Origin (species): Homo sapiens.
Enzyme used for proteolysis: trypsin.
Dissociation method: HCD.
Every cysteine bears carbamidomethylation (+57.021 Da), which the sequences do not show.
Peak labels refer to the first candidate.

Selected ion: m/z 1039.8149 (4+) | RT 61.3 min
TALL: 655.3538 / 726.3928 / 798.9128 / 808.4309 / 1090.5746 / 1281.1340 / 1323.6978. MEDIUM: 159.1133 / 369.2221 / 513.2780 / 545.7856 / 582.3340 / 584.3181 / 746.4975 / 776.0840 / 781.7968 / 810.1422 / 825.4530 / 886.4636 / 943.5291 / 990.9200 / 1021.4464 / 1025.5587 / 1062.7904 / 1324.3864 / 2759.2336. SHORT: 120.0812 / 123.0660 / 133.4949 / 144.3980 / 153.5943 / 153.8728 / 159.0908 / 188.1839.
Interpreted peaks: 369.22 is y3 +PPR; 513.28 is y5 +GS; 584.32 is y6 +A; 655.35 is y7 +A; 726.39 is y8 +A; 825.45 is y9 +V; 1323.70 is y38^3; 808.43 is y9-NH3; 159.11 is a2; 120.08 is immonium F
Proposed peptides:
* SVPSPMTFLLLVKGQQADLARYSVTQVTVEAVAAAGSPPR selected as M+1 0.60
* none of these 0.40
Observed mass: 4155.230 Da (M+1 peak)